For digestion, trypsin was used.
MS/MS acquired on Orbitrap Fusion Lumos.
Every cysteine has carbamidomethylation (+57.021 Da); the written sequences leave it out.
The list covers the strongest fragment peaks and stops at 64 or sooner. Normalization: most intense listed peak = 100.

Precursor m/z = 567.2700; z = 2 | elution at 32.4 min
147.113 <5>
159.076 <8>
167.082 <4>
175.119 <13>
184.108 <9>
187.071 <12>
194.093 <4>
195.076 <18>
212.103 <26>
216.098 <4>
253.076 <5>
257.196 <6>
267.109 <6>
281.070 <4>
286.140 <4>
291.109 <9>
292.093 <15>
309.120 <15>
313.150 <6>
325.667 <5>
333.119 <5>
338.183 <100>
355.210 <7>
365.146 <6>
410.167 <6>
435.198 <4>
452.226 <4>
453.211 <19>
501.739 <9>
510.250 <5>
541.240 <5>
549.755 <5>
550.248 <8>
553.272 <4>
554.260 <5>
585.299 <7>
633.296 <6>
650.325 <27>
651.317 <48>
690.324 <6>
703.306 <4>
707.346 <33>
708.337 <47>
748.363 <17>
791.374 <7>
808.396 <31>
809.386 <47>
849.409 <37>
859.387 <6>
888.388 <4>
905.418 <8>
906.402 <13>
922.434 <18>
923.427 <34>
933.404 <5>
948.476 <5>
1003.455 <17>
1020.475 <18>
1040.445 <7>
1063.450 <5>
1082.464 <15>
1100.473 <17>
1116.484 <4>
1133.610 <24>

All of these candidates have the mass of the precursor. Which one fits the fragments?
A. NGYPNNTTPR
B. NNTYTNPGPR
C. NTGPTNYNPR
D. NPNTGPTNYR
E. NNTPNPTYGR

Candidate D: NPNTGPTNYR.

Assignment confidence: high, 99%
Peak annotations: 159.076 is int. TG; 175.119 is y1; 184.108 is a2; 194.093 is b2-18; 195.076 is b2-17; 212.103 is b2; 216.098 is int. NT; 309.120 is b3-17; 313.150 is int. PNT; 325.667 is y5(2+); 338.183 is y2; 410.167 is b4-17; 435.198 is y3-17; 452.226 is y3; 453.211 is y8-17(2+); 501.739 is y9-17(2+); 510.250 is y9(2+); 553.272 is y4; 633.296 is y5-17; 650.325 is y5; 690.324 is y6-17; 707.346 is y6; 791.374 is y7-17; 808.396 is y7; 905.418 is y8-17; 922.434 is y8